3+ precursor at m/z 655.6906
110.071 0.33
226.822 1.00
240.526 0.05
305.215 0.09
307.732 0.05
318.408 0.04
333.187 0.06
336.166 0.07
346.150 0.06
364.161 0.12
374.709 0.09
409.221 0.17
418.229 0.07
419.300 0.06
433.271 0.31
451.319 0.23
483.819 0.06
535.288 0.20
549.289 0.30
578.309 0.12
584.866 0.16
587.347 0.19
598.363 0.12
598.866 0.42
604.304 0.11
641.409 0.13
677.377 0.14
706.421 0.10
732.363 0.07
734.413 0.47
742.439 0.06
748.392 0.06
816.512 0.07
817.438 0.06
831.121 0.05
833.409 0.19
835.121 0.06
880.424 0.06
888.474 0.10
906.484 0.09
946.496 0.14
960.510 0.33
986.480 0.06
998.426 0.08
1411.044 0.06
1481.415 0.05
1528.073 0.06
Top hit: [TMTpro]-ADSVASALITQGVDASR - 0.99
PTMs: a TMTpro tag on the N-terminus
Chemical formula: C76[13C]7H142N22[15N]2O30
Calculated monoisotopic mass: 1964.0499 Da
Mass error: +0.0 ppm
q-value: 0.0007
Precursor neutral mass: 1964.050 Da
Order not shown by the fragments: A1-S3, A5-A7, G12-D14, A15-R17
Peak assignments:
ion	m/z
y3	333.187
y6	604.304
y7	732.363
y8	833.409
y9	946.496
b3	578.309
b4	677.377
b7	906.484
b6-H2O	817.438
b7-H2O	888.474
whole tag	305.215

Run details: Peptides were generated by digestion with trypsin. MS/MS acquired on Orbitrap Fusion Lumos.